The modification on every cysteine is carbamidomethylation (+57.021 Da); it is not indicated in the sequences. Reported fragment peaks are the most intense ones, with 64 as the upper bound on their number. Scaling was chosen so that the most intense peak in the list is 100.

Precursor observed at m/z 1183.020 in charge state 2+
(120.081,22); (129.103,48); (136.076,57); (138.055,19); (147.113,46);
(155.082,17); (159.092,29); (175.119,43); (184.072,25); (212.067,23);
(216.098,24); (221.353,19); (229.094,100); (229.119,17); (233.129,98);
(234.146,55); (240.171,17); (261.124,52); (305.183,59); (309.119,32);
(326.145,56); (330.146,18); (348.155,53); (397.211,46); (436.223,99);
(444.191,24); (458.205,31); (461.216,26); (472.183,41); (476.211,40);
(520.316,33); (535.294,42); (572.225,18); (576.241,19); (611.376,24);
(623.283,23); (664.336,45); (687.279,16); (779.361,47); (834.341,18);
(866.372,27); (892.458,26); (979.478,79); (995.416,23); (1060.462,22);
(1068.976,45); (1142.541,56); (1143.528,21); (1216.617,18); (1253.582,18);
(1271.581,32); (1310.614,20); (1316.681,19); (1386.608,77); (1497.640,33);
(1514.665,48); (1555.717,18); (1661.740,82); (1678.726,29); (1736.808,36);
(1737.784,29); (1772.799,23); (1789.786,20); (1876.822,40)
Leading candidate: NNPYSQFQDEYSLDEVMASK
Estimated confidence: high
Could also be: none
Mods: none | Elemental formula: C102H149N25O38S | Matched intensity: 74% | Cleavages seen: 18 of 19 | Organism: Homo sapiens | Observed mass: 2364.025 Da | Order not shown by the fragments: none
Ions assigned: 147.113 is y1 | 234.146 is y2 | 305.183 is y3 | 436.223 is y4 | 535.294 is y5 | 664.336 is y6 | 779.361 is y7 | 892.458 is y8 | 979.478 is y9 | 1142.541 is y10 | 1271.581 is y11 | 1386.608 is y12 | 1514.665 is y13 | 1661.740 is y14 | 1789.786 is y15 | 1876.822 is y16 | 1068.976 is y18²⁺ | 229.094 is b2 | 326.145 is b3 | 576.241 is b5 | 129.103 is y1-H2O | 1253.582 is y11-H2O | 1497.640 is y13-NH3 | 1772.799 is y15-NH3 | 1060.462 is y18-NH3²⁺ | 212.067 is b2-NH3 | 309.119 is b3-NH3 | 472.183 is b4-NH3 | 687.279 is b6-NH3 | 834.341 is b7-NH3 | 216.098 is internal SQ | 229.119 is internal LD | 233.129 is internal PY-CO | 261.124 is internal PY | 330.146 is internal PYS-H2O | 348.155 is internal PYS | 476.211 is internal PYSQ | 623.283 is internal PYSQF | 120.081 is imm(F) | 136.076 is imm(Y)

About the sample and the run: The sample derives from Homo sapiens. Recorded for this sample: material: liver tissue; method: LC-MS/MS, Q Exactive HF. The data were collected using HCD fragmentation.